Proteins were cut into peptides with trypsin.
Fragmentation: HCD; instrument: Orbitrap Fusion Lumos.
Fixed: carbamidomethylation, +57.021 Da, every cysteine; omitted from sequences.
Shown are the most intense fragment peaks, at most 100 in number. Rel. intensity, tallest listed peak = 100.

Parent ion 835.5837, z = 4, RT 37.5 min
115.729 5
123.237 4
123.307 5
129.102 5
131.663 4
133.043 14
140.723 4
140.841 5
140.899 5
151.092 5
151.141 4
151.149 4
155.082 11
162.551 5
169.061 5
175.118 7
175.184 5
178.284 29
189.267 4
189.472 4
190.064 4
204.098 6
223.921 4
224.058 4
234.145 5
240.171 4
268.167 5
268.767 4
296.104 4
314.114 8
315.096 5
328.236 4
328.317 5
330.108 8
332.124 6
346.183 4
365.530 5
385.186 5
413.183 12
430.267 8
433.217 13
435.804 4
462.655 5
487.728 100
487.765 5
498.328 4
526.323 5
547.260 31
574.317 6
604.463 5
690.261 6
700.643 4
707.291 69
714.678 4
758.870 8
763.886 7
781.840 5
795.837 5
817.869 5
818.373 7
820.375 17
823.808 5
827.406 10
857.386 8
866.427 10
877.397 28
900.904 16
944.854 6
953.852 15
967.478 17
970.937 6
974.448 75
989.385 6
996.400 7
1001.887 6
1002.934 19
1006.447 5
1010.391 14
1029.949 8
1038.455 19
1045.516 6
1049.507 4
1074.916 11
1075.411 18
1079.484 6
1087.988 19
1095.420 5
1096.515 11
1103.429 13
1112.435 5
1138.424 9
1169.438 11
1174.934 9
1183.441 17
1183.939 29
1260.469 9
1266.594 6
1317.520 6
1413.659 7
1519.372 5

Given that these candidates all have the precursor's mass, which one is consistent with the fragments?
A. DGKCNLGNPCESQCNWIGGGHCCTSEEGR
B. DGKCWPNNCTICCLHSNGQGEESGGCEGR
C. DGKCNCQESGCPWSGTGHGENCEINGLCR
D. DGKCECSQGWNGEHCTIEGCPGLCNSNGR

D; DGKCECSQGWNGEHCTIEGCPGLCNSNGR. Totals of matched b and y ions: 3 for A, 2 for B, 2 for C and 16 for D.

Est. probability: 99%
Fragment ions:
- y(1), 175.118
- y(3), 346.183
- y(4), 433.217
- y(5), 547.260
- y(6), 707.291
- y(7), 820.375
- y(8), 877.397
- y(9), 974.448
- y(9)^2+, 487.728
- b(12)^2+, 690.261
- b(16)^2+, 953.852
- b(17)^2+, 1010.391
- b(18)^2+, 1074.916
- b(19)^2+, 1103.429
- b(20)^2+, 1183.441
- b(22)^2+, 1260.469
- b(16)-H2O^2+, 944.854
- b(17)-NH3^2+, 1001.887
- b(20)-NH3^2+, 1174.934
- internal PG, 155.082
- internal PGL, 268.167
- imm. C(cam), 133.043
- b(18)^2+ 13C, 1075.411
- b(20)^2+ 13C, 1183.939